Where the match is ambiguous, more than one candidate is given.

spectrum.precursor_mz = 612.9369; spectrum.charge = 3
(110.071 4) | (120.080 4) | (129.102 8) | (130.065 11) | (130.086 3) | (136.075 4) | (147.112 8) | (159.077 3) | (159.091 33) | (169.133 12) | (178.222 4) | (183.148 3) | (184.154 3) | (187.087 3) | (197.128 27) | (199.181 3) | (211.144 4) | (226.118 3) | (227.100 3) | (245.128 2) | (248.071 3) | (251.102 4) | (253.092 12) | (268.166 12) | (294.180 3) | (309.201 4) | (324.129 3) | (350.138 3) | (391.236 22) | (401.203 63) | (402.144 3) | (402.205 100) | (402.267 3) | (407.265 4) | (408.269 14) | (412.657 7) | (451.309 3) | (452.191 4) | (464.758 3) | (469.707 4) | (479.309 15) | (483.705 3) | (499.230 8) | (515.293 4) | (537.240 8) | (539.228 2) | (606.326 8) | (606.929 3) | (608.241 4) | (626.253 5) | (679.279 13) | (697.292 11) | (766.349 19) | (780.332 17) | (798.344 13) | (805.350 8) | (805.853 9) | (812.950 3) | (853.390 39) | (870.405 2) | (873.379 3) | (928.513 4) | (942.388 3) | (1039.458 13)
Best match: DHAQSSATWSC[+57.0215]SQPFK
Certainty: 99%
Elemental formula: C78H113N23O27S
Cleavages seen: 13 of 15
Measured neutral mass: 1835.789 Da
Labelled peaks:
(110.071 4) imm(H) | (120.080 4) imm(F) | (129.102 8) y1-H2O | (130.065 11) unknown | (130.086 3) y1-NH3 | (136.075 4) unknown | (147.112 8) y1 | (159.077 3) unknown | (159.091 33) imm(W) | (169.133 12) unknown | (178.222 4) unknown | (183.148 3) unknown | (184.154 3) unknown | (187.087 3) unknown | (197.128 27) unknown | (199.181 3) unknown | (211.144 4) unknown | (226.118 3) unknown | (227.100 3) unknown | (245.128 2) unknown | (248.071 3) unknown | (251.102 4) unknown | (253.092 12) b2 | (268.166 12) unknown | (294.180 3) y2 | (309.201 4) unknown | (324.129 3) b3 | (350.138 3) unknown | (391.236 22) y3 | (401.203 63) unknown | (402.144 3) unknown | (402.205 100) unknown | (402.267 3) unknown | (407.265 4) unknown | (408.269 14) unknown | (412.657 7) unknown | (451.309 3) unknown | (452.191 4) b4 | (464.758 3) unknown | (469.707 4) unknown | (479.309 15) unknown | (483.705 3) b9-H2O^2 | (499.230 8) unknown | (515.293 4) unknown | (537.240 8) unknown | (539.228 2) b5 | (606.326 8) y5 | (606.929 3) prec-H2O^3 | (608.241 4) b6-H2O | (626.253 5) b6 | (679.279 13) b7-H2O | (697.292 11) b7 | (766.349 19) y6 | (780.332 17) b8-H2O | (798.344 13) b8 | (805.350 8) unknown | (805.853 9) unknown | (812.950 3) unknown | (853.390 39) y7 | (870.405 2) unknown | (873.379 3) unknown | (928.513 4) unknown | (942.388 3) unknown | (1039.458 13) y8

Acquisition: Sample details: run type: standard; material: synthetic tryptic peptide pool. Acquisition: HCD on Orbitrap Fusion ETD. The peptides are synthetic standards.